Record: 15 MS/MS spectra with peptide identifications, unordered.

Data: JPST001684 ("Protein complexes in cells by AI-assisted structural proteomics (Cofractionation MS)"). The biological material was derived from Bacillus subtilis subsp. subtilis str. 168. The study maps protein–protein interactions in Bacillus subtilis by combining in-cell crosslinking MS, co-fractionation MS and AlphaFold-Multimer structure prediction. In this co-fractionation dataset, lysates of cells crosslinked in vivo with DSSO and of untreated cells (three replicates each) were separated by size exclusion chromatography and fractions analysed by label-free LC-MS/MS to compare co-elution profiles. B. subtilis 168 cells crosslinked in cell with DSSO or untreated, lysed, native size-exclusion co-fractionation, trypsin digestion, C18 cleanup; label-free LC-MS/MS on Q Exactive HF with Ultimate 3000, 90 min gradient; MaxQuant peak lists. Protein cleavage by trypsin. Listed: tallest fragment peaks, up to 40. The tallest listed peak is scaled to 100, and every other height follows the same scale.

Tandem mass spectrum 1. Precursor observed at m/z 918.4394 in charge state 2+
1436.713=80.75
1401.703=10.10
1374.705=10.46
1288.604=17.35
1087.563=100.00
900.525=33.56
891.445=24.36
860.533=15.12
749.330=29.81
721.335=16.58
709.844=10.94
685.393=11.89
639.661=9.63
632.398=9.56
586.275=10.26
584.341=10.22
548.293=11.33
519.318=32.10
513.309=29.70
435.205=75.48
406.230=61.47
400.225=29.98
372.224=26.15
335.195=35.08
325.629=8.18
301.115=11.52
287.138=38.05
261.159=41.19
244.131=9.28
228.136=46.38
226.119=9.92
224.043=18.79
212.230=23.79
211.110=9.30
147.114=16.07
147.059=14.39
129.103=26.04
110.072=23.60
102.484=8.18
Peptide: VQGDPDHPVTAGNIC[+71.0371]NK (confidence 90%)
Peak assignments:
110.072 → imm H
129.103 → y_1-H2O
147.114 → y_1
211.110 → b_2-NH3
228.136 → b_2
244.131 → y_2-NH3
261.159 → y_2
301.115 → int(QGD)
435.205 → y_3
548.293 → y_4
721.335 → a_7
749.330 → b_7
891.445 → y_8
1087.563 → y_10
1288.604 → b_13
1401.703 → b_14
1436.713 → y_13

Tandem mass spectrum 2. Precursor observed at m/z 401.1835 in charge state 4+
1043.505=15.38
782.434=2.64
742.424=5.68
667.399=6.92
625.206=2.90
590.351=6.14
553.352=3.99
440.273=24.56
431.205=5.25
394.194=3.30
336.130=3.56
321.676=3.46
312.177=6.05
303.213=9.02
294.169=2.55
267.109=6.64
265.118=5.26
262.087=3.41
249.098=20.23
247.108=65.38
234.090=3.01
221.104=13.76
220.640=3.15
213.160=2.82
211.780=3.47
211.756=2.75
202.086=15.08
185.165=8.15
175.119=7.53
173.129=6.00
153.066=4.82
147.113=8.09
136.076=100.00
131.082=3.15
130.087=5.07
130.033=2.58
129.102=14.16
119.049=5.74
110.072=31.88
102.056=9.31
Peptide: EYEHSC[+71.0371]DNLHRK (confidence 90%)
Peak assignments:
102.056 → a_1
110.072 → imm H
129.102 → y_1-H2O
130.087 → y_1-NH3
136.076 → imm Y
147.113 → y_1
220.640 → y_3++
234.090 → int(SC[+71.0371]-CO)
249.098 → int(EH-H2O)
262.087 → int(SC[+71.0371])
265.118 → a_2
267.109 → int(EH)
294.169 → int(HR)
303.213 → y_2
394.194 → y_9+++
440.273 → y_3
553.352 → y_4
667.399 → y_5
782.434 → y_6
1043.505 → y_8

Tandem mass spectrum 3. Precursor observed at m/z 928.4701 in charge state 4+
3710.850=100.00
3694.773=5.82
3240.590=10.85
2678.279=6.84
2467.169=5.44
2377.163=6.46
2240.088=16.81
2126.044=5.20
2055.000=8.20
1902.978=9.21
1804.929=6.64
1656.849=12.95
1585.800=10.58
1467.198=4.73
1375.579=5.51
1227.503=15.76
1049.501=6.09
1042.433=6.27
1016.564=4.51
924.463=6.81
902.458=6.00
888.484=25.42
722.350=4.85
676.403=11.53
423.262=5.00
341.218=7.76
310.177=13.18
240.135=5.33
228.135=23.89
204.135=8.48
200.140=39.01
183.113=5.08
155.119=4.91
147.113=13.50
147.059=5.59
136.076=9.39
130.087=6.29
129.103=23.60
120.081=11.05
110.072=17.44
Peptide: NLLEHDIVVGMIHNAFVSSC[+71.0371]SEVEKPDGPVLYK (confidence 90%)
Peak assignments:
110.072 → imm H
120.081 → imm F
129.103 → y_1-H2O
130.087 → y_1-NH3
136.076 → imm Y
147.113 → y_1
200.140 → a_2
228.135 → b_2
310.177 → y_2
341.218 → b_3
423.262 → y_3
676.403 → y_6
722.350 → b_6
888.484 → y_8
902.458 → b_16++
1016.564 → y_9
1585.800 → b_14
1656.849 → b_15
1902.978 → b_17
2055.000 → y_18
2126.044 → y_19
2240.088 → y_20
2377.163 → y_21
2467.169 → b_22
2678.279 → y_24
3710.850 → parent

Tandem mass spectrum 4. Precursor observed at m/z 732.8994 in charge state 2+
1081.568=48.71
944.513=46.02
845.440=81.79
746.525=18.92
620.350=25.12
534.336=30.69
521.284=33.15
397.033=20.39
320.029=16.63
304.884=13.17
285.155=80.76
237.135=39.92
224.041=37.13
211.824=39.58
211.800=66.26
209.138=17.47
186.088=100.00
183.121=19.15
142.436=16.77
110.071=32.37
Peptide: ANVVHVTQGPSVTR (confidence 90%)
Explained intensity: 64%
Peak assignments:
110.071 → imm H
186.088 → b_2
209.138 → int(VH-CO)
237.135 → int(VH)
285.155 → b_3
521.284 → b_5
620.350 → b_6
845.440 → y_8
944.513 → y_9
1081.568 → y_10

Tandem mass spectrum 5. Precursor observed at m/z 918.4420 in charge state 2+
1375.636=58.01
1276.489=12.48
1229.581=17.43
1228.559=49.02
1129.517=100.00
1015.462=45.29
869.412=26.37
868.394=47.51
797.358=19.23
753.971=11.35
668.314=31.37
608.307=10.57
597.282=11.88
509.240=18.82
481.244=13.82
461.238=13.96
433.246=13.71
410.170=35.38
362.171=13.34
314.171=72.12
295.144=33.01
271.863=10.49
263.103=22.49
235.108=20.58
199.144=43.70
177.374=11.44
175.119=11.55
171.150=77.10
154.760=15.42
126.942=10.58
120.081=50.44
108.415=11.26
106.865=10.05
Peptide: VVDFFVNFAEAC[+71.0371]FTR (confidence 90%)
Peak assignments:
120.081 → imm F
171.150 → a_2
175.119 → y_1
199.144 → b_2
235.108 → int(DF-CO)
263.103 → int(DF)
295.144 → int(FF)
314.171 → b_3
362.171 → int(VDF)
410.170 → int(DFF)
433.246 → a_4
461.238 → b_4
509.240 → int(VDFF)
597.282 → y_4
608.307 → b_5
668.314 → y_5
797.358 → y_6
868.394 → y_7
1015.462 → y_8
1129.517 → y_9
1228.559 → y_10
1375.636 → y_11

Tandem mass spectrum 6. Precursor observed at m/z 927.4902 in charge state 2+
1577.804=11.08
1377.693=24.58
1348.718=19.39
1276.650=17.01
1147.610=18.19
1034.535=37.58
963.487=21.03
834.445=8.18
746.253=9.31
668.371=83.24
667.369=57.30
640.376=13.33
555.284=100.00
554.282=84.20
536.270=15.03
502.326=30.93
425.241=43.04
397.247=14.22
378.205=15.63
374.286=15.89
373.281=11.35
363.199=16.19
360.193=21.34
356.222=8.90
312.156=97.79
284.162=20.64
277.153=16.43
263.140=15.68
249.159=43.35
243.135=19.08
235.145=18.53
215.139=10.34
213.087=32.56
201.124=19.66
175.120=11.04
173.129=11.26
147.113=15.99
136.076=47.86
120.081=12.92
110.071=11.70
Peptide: YITVTELAELMQVSTR (confidence 99%)
Explained intensity: 28%
Peak assignments:
136.076 → imm Y
175.120 → y_1
249.159 → a_2
277.153 → b_2
360.193 → b_3-H2O
363.199 → y_3
378.205 → b_3
834.445 → y_7
963.487 → y_8
1034.535 → y_9
1147.610 → y_10
1276.650 → y_11
1377.693 → y_12
1577.804 → y_14

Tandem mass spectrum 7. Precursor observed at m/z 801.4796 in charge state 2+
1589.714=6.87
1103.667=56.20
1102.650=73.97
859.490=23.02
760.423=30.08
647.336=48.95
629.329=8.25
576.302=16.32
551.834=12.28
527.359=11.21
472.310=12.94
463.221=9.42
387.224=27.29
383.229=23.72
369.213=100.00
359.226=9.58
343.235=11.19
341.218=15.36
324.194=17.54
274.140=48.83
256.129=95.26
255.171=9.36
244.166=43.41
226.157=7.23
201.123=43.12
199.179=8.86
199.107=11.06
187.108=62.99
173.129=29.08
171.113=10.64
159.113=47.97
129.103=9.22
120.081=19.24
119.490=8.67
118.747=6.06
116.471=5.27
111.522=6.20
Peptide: SVSLLPTTYIAIVPK (confidence 99%)
Explained intensity: 74%
Peak assignments:
129.103 → y_1-H2O
159.113 → a_2
171.113 → int(PT-CO)
173.129 → int(SL-CO)
187.108 → b_2
199.107 → int(PT)
201.123 → int(SL)
226.157 → y_2-H2O
244.166 → y_2
256.129 → b_3-H2O
274.140 → b_3
343.235 → y_3
359.226 → a_4
369.213 → b_4-H2O
387.224 → b_4
463.221 → int(PTTY)
527.359 → y_5
551.834 → y_10++
576.302 → int(PTTYI)
647.336 → int(PTTYIA)
1102.650 → y_10

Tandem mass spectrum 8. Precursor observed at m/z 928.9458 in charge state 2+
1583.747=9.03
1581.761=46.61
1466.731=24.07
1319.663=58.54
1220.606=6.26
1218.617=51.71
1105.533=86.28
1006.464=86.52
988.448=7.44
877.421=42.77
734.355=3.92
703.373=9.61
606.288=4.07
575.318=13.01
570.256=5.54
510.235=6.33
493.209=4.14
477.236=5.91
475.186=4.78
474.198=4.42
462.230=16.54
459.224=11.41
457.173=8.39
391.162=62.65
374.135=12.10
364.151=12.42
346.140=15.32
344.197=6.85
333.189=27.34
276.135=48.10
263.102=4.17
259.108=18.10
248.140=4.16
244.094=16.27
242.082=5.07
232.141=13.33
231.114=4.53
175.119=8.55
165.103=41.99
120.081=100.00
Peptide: FQDFTLVEC[+71.0371]QLETGR (confidence 90%)
Peak assignments:
120.081 → imm F
175.119 → y_1
232.141 → y_2
244.094 → int(QD)
248.140 → a_2
259.108 → b_2-NH3
263.102 → int(DF)
276.135 → b_2
333.189 → y_3
346.140 → int(DFT-H2O)
364.151 → int(DFT)
374.135 → b_3-NH3
391.162 → b_3
462.230 → y_4
477.236 → int(DFTL)
575.318 → y_5
703.373 → y_6
734.355 → b_6-H2O
877.421 → y_7
988.448 → y_8-H2O
1006.464 → y_8
1105.533 → y_9
1218.617 → y_10
1319.663 → y_11
1466.731 → y_12
1581.761 → y_13

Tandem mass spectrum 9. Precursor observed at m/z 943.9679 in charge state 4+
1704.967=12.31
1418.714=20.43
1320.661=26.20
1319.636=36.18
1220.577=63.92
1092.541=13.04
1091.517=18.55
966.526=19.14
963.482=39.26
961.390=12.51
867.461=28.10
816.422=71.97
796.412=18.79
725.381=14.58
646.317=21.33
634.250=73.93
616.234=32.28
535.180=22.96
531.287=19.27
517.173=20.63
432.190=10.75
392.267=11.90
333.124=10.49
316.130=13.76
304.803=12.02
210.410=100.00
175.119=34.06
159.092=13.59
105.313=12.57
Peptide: SDSC[+71.0371]AVPAASVVAEAAVAWEIANAVVEQFGLDQIDR (confidence 90%)
Peak assignments:
159.092 → imm W
175.119 → y_1
316.130 → int(WE)
333.124 → int(SC[+71.0371]A)
432.190 → int(SC[+71.0371]AV)
517.173 → b_5-H2O
531.287 → y_4
535.180 → b_5
616.234 → b_6-H2O
634.250 → b_6
646.317 → y_5
816.422 → y_7
963.482 → y_8
1220.577 → y_10
1319.636 → y_11
1418.714 → y_12

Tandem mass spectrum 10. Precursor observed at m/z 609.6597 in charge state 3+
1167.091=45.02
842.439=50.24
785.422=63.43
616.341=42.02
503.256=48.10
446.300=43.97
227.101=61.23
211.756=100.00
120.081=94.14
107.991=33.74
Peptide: VPNVFVEISPELAQER (confidence 90%)
Explained intensity: 62%
Peak assignments:
120.081 → imm F
227.101 → int(PE)
503.256 → y_4
616.341 → y_5
785.422 → b_7
842.439 → y_7

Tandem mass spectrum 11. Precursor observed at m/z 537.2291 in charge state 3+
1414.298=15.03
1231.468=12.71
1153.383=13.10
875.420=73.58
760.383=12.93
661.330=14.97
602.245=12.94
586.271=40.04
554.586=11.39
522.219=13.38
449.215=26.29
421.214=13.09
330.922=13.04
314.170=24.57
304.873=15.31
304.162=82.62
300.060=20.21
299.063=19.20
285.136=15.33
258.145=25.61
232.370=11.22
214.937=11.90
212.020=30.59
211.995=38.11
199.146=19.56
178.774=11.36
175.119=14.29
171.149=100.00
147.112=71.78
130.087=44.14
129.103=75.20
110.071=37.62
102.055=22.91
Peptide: REYHEC[+71.0371]QADMEK (confidence 90%)
Peak assignments:
102.055 → imm E
110.071 → imm H
129.103 → y_1-H2O
130.087 → y_1-NH3
147.112 → y_1
258.145 → y_2-H2O
421.214 → a_3
449.215 → b_3
522.219 → y_4
586.271 → b_4
602.245 → b_9++

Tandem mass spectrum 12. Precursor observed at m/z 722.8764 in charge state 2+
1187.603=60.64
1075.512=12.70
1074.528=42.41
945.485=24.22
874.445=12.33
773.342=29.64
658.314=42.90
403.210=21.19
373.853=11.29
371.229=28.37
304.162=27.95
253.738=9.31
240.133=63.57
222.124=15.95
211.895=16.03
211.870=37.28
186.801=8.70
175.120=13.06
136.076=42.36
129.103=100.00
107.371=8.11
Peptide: EKIESVLNEPMR (confidence 90%)
Explained intensity: 40%
Peak assignments:
175.120 → y_1
240.133 → b_2-H2O
371.229 → b_3
403.210 → y_3
945.485 → y_8
1074.528 → y_9
1187.603 → y_10

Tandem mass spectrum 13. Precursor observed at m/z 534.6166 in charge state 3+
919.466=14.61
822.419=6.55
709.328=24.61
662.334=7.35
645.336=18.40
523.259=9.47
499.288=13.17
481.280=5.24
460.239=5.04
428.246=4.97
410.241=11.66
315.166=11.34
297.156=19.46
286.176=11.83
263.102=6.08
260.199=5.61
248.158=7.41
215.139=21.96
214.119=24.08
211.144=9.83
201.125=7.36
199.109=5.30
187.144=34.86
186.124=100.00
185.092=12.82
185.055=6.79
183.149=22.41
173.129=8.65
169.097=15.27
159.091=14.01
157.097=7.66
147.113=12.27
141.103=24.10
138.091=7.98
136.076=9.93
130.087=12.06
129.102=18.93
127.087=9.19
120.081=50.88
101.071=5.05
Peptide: NVTIAPSPLWM[Oxidation]QTK (confidence 99%)
Explained intensity: 83%
Peak assignments:
101.071 → imm Q
129.102 → y_1-H2O
130.087 → y_1-NH3
141.103 → int(AP-CO)
147.113 → y_1
157.097 → int(PS-CO)
159.091 → imm W
169.097 → int(AP)
173.129 → int(VT-CO)
183.149 → int(PL-CO)
185.092 → int(PS)
186.124 → a_2
187.144 → int(TI-CO)
201.125 → int(VT)
211.144 → int(PL)
214.119 → b_2
215.139 → int(TI)
248.158 → y_2
286.176 → int(TIA)
297.156 → b_3-H2O
315.166 → b_3
410.241 → b_4-H2O
428.246 → b_4
460.239 → y_7++
481.280 → b_5-H2O
499.288 → b_5
523.259 → y_4
645.336 → y_5-CH4SO
709.328 → y_5
822.419 → y_6
919.466 → y_7

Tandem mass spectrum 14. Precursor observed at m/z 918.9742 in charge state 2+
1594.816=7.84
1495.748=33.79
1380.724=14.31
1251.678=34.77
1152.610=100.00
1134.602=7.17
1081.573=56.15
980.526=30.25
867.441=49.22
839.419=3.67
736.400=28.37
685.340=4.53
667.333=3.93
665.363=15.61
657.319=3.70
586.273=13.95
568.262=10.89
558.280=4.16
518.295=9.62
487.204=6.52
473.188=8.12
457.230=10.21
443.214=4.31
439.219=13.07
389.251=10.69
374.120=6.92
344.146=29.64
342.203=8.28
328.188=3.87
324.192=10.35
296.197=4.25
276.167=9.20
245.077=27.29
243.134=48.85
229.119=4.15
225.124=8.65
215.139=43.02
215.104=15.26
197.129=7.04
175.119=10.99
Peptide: ELVDEVATLMAFEITR (confidence 99%)
Explained intensity: 95%
Peak assignments:
175.119 → y_1
215.104 → int(VD)
215.139 → a_2
225.124 → b_2-H2O
229.119 → int(EV)
243.134 → b_2
245.077 → int(DE)
276.167 → y_2
324.192 → b_3-H2O
328.188 → int(LVD)
342.203 → b_3
344.146 → int(VDE)
389.251 → y_3
439.219 → b_4-H2O
443.214 → int(VDEV)
457.230 → b_4
518.295 → y_4
558.280 → a_5
568.262 → b_5-H2O
586.273 → b_5
665.363 → y_5
667.333 → b_6-H2O
685.340 → b_6
736.400 → y_6
839.419 → b_8-H2O
867.441 → y_7
980.526 → y_8
1081.573 → y_9
1134.602 → y_10-H2O
1152.610 → y_10
1251.678 → y_11
1380.724 → y_12
1495.748 → y_13
1594.816 → y_14

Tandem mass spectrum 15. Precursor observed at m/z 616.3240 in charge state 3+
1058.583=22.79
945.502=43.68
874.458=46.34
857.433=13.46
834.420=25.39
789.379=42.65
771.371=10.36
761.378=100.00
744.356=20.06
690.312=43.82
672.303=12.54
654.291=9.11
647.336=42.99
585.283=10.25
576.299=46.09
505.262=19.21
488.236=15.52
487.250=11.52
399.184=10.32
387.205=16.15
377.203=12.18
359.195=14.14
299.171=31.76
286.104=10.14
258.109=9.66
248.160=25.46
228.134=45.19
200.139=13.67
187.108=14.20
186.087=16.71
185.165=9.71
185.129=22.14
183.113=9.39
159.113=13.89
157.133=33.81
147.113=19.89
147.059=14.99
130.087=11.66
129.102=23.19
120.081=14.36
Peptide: VSSEC[+71.0371]LVIALNAAQETK (confidence 90%)
Peak assignments:
129.102 → y_1-H2O
130.087 → y_1-NH3
147.113 → y_1
157.133 → int(IA-CO)
159.113 → a_2
185.129 → int(IA)
186.087 → int(NA)
187.108 → b_2
200.139 → int(LN-CO)
228.134 → int(LN)
248.160 → y_2
258.109 → int(QE)
299.171 → int(ALN)
359.195 → y_3-H2O
377.203 → y_3
387.205 → int(C[+71.0371]LV)
487.250 → y_4-H2O
488.236 → y_4-NH3
505.262 → y_4
576.299 → y_5
647.336 → y_6
672.303 → b_6-H2O
690.312 → b_6
744.356 → y_7-NH3
761.378 → y_7
771.371 → b_7-H2O
789.379 → b_7
857.433 → y_8-NH3
874.458 → y_8
945.502 → y_9
1058.583 → y_10